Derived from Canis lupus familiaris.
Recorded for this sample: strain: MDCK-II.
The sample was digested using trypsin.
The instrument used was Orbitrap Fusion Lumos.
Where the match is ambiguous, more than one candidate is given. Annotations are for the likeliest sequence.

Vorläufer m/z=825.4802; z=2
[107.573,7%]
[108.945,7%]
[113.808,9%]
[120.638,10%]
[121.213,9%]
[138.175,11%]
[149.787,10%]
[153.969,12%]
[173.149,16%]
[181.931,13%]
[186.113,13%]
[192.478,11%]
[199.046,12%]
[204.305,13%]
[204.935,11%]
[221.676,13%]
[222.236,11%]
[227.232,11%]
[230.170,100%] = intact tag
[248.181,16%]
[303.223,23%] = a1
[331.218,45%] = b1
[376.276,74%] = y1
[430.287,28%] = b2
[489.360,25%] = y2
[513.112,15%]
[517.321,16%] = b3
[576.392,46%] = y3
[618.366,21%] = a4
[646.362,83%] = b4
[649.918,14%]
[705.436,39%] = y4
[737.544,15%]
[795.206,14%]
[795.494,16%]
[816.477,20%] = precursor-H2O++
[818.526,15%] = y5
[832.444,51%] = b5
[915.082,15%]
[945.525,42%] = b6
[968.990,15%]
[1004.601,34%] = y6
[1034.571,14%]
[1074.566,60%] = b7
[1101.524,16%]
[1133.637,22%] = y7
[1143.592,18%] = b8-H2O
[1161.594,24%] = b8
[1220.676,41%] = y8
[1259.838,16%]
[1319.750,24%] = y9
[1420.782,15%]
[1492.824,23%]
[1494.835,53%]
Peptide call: (+229.16)-TVSEWLESIK(+229.16) - 99%
Formula: C70[13C]8H126N14[15N]2O22
Precursor mass error: +1.0 ppm
Intensity explained: 65%
Cleavages seen: 9 of 9
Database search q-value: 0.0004